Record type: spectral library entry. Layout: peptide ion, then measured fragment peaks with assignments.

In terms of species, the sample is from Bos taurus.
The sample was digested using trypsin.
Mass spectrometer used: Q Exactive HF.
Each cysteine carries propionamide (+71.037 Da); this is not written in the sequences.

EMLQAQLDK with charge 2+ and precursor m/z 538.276
84.045 [0.116] [imm(E-H2O)]
84.081 [0.111] [imm(K-NH3)]
86.097 [1.000] [imm(L/I)]
87.055 [0.046]
101.071 [0.151] [imm(Q)]
101.973 [0.019]
102.055 [0.116] [a1]
104.016 [0.030]
104.053 [0.041] [imm(M)]
110.071 [0.185]
120.081 [0.182]
129.102 [0.147] [y1-H2O]
130.086 [0.058] [y1-NH3]
131.118 [0.077]
136.075 [0.125]
147.112 [0.192] [y1]
166.061 [0.041]
167.081 [0.226]
169.097 [0.068]
171.149 [0.174]
173.127 [0.042]
175.119 [0.080]
181.059 [0.021]
184.298 [0.022]
185.092 [0.209]
185.164 [0.030]
186.088 [0.021]
187.107 [0.081]
187.144 [0.044]
195.077 [0.026]
199.144 [0.060]
199.180 [0.030]
200.103 [0.129] [internal-QA]
201.123 [0.025]
212.962 [0.102]
215.083 [0.052]
215.102 [0.067]
215.137 [0.028]
217.137 [0.037] [internal-ML-CO]
218.150 [0.039]
224.803 [0.023]
225.122 [0.035]
226.118 [0.026]
233.095 [0.317] [a2]
234.123 [0.028]
235.108 [0.041]
242.150 [0.212] [internal-LQ]
243.079 [0.083] [b2-H2O]
244.165 [0.025]
245.130 [0.022] [internal-ML]
251.151 [0.192]
261.090 [0.162] [b2]
262.139 [0.167] [y2]
263.103 [0.022]
299.060 [0.025]
301.060 [0.031]
311.134 [0.049]
313.185 [0.029] [internal-LQA]
319.170 [0.056]
328.164 [0.060]
340.149 [0.023]
342.689 [0.050] [y6-H2O++]
356.165 [0.124] [b3-H2O]
364.233 [0.123]
373.190 [0.054] [internal-MLQ]
375.224 [0.165] [y3]
399.719 [0.033] [y7-NH3++]
407.204 [0.037]
425.212 [0.031]
441.243 [0.040] [internal-LQAQ]
484.225 [0.030] [b4-H2O]
486.259 [0.047] [y4-NH3]
502.750 [0.023]
503.280 [0.083] [y4]
520.286 [0.059]
535.246 [0.048]
555.264 [0.028] [b5-H2O]
574.318 [0.450] [y5]
576.268 [0.037]
602.288 [0.044]
626.794 [0.051]
651.319 [0.033]
668.327 [0.036]
682.311 [0.032]
684.367 [0.053] [y6-H2O]
685.352 [0.235] [y6-NH3]
702.375 [0.271] [y6]
744.434 [0.026]
757.832 [0.032]
764.395 [0.023]
780.419 [0.038]
815.462 [0.208] [y7]
816.452 [0.051]
877.366 [0.060]
Confidence: 99%

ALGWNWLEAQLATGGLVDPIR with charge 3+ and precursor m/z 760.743
157.134 [0.284] [a2]
159.077 [0.101]
159.092 [0.312] [imm(W)]
171.112 [0.122]
175.120 [0.394] [y1]
183.113 [0.116]
183.150 [0.100]
185.091 [0.116]
185.128 [0.242] [b2]
185.165 [0.101]
187.145 [0.106]
197.128 [0.137]
199.181 [0.284]
200.104 [0.186]
201.123 [0.119]
211.144 [0.107]
212.103 [0.135] [internal-ATG-H2O]
215.139 [0.169]
216.097 [0.123] [internal-TGG]
221.129 [0.116]
226.154 [0.107]
227.176 [0.125]
228.135 [0.127] [internal-GGL]
229.119 [0.262]
230.115 [0.103] [internal-ATG]
242.150 [0.195] [b3]
244.166 [0.602]
249.124 [0.183]
249.160 [0.147]
258.107 [0.132]
263.100 [0.123]
272.171 [0.105]
288.203 [0.171] [y2]
300.156 [0.107]
301.128 [0.110]
303.176 [0.102]
303.568 [0.104]
311.136 [0.121]
325.187 [0.107]
357.177 [0.095]
357.250 [0.096]
385.256 [1.000] [y3]
412.187 [0.173]
444.279 [0.153]
468.208 [0.227]
500.290 [0.260] [y4]
521.252 [0.122]
542.270 [0.111] [b5]
544.242 [0.114]
581.290 [0.122]
591.351 [0.098]
599.356 [0.287] [y5]
606.328 [0.156]
623.329 [0.103]
634.319 [0.232]
675.304 [0.301]
693.328 [0.114]
696.319 [0.103]
704.437 [0.133]
705.430 [0.102]
711.328 [0.166] [b6-NH3]
728.341 [0.116] [b6]
733.394 [0.125]
743.368 [0.156]
744.353 [0.113]
757.376 [0.097]
764.369 [0.113]
769.467 [0.312] [y7]
770.454 [0.106]
788.390 [0.495]
824.412 [0.096] [b7-NH3]
826.476 [0.621] [y8]
833.461 [0.122]
841.433 [0.110] [b7]
878.443 [0.155]
887.453 [0.553]
926.474 [0.112]
927.528 [0.764] [y9]
928.517 [0.234]
934.531 [0.095]
970.475 [0.208] [b8]
978.489 [0.137]
979.476 [0.093]
980.541 [0.241] [y10-H2O]
996.512 [0.552]
997.499 [0.199]
998.570 [0.365] [y10]
1015.504 [0.096]
1024.504 [0.106] [b9-NH3]
1033.477 [0.172]
1035.584 [0.106]
1093.619 [0.109] [y11-H2O]
1111.639 [0.197] [y11]
1132.586 [0.102]
1149.619 [0.132]
1150.608 [0.255]
1152.566 [0.161] [b10-NH3]
1169.580 [0.302] [b10]
1197.583 [0.122]
1295.683 [0.195]
Confidence: 99%

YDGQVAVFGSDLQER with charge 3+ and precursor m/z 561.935
120.081 [1.000] [imm(F)]
129.102 [0.208]
130.065 [0.034]
130.086 [0.081]
136.076 [0.268] [imm(Y)]
141.102 [0.044]
144.583 [0.030]
147.113 [0.131]
155.081 [0.042]
157.133 [0.045]
159.078 [0.040]
159.092 [0.061]
169.097 [0.098]
171.113 [0.041] [internal-VA]
173.128 [0.114]
175.118 [0.262] [y1]
181.061 [0.034]
183.112 [0.051]
185.093 [0.034]
187.071 [0.052]
197.128 [0.034]
198.088 [0.035]
199.071 [0.040]
199.180 [0.074]
200.139 [0.042]
201.088 [0.035]
201.124 [0.112] [internal-DL-CO]
203.121 [0.115]
215.139 [0.138]
215.569 [0.037]
215.594 [0.037]
216.098 [0.146]
227.103 [0.047]
229.118 [0.039] [internal-DL]
231.116 [0.107]
243.133 [0.054]
244.093 [0.059]
275.132 [0.034]
301.116 [0.071] [internal-DGQ]
303.562 [0.047]
304.161 [0.049] [y2]
311.171 [0.048]
360.159 [0.050]
360.949 [0.030]
366.179 [0.037]
372.188 [0.035]
393.691 [0.037] [y7-H2O++]
400.184 [0.044] [internal-DGQV]
403.228 [0.037]
432.219 [0.134] [y3]
461.249 [0.091]
461.751 [0.122]
464.176 [0.072] [b4]
471.216 [0.094]
496.774 [0.033]
502.260 [0.049]
504.275 [0.036]
535.252 [0.051]
545.309 [0.182] [y4]
592.270 [0.074]
605.288 [0.073]
609.331 [0.082]
634.285 [0.107] [b6]
636.287 [0.042]
649.327 [0.118]
654.330 [0.037]
657.309 [0.036]
660.327 [0.127] [y5]
682.341 [0.120]
683.335 [0.057]
705.354 [0.050] [a7]
733.352 [0.095] [b7]
734.338 [0.119]
747.366 [0.125] [y6]
748.358 [0.046]
786.380 [0.053] [y7-H2O]
795.422 [0.057]
804.385 [0.458] [y7]
881.405 [0.098]
891.454 [0.083]
921.495 [0.073]
924.510 [0.044]
933.441 [0.071] [y8-H2O]
951.446 [0.163] [y8]
952.648 [0.038]
Confidence: 99%

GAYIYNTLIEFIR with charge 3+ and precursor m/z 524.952
110.071 [0.182]
120.081 [0.671] [imm(F)]
124.326 [0.062]
129.066 [0.221] [b2]
129.102 [0.276]
130.086 [0.073]
133.086 [0.058]
136.076 [1.000] [imm(Y)]
143.118 [0.140]
147.112 [0.113]
175.119 [0.361] [y1]
187.107 [0.252]
201.124 [0.089]
215.139 [0.107] [internal-TL]
225.125 [0.070] [internal-IE-H2O]
233.164 [0.129]
243.133 [0.162] [internal-IE]
249.159 [0.305] [internal-YI-CO]
271.178 [0.114] [y2-NH3]
277.154 [0.092] [internal-YI]
278.112 [0.119] [internal-YN]
292.129 [0.169] [b3]
303.569 [0.097]
365.662 [0.063]
405.214 [0.124] [b4]
435.272 [0.261] [y3]
564.312 [0.614] [y4]
677.398 [0.837] [y5]
787.498 [0.086]
790.477 [0.146] [y6]
791.452 [0.065]
793.447 [0.070]
806.138 [0.065]
835.456 [0.103]
1169.640 [0.067]
1570.806 [0.084]
Confidence: 99%